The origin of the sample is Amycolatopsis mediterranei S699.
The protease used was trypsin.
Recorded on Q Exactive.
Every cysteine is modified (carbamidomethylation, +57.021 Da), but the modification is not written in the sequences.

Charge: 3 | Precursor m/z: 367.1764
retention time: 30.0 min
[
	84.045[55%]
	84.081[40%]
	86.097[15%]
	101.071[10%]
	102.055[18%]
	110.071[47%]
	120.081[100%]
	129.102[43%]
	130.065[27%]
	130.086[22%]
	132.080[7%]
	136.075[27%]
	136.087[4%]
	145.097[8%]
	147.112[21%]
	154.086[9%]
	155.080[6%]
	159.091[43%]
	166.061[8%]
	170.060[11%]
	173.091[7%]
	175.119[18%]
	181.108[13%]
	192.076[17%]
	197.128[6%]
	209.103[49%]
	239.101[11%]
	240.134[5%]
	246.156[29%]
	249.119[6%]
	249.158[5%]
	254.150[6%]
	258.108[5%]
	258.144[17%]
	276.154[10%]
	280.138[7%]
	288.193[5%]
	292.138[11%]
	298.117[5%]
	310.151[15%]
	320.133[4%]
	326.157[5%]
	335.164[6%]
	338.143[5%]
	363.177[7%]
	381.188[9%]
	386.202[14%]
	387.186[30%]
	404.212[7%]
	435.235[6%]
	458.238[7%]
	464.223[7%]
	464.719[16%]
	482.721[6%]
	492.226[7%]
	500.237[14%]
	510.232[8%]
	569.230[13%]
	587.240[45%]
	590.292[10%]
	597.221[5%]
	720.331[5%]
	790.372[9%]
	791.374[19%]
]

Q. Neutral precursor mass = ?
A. 1098.507 Da, calculated as (m/z − 1.00728) × 3.

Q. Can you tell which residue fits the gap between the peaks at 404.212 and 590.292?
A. For a gap of 186.080, the match is tryptophan (W), with residue mass 186.079.

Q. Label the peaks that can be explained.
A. 147.112 y1 +K; 276.154 y2 +E; 404.212 y3 +Q; 590.292 y4 +W; 790.372 y6 +AE; 464.223 y7^2 +H; 173.091 b2 +TA; 310.151 b3 +H; 381.188 b4 +A; 510.232 b5 +E; 129.102 y1-H2O; 130.086 y1-NH3; 258.144 y2-H2O; 386.202 y3-H2O; 387.186 y3-NH3; 155.080 b2-H2O; 292.138 b3-H2O; 363.177 b4-H2O; 492.226 b5-H2O; 145.097 a2; 280.138 AHA internal; 320.133 HAE-H2O internal; 338.143 HAE internal; 84.045 imm E-H2O; 84.081 imm K-NH3; 101.071 imm Q; 102.055 imm E; 110.071 imm H; 159.091 imm W

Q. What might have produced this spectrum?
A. TAHAEWQEK
Confidence in the match: 0.99

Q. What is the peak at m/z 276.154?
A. Identity of m/z 276.154: y2 - the last 2 residues (EK), charge 1+.

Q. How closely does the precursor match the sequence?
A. Error -1.9 ppm vs. calculated m/z 367.1771.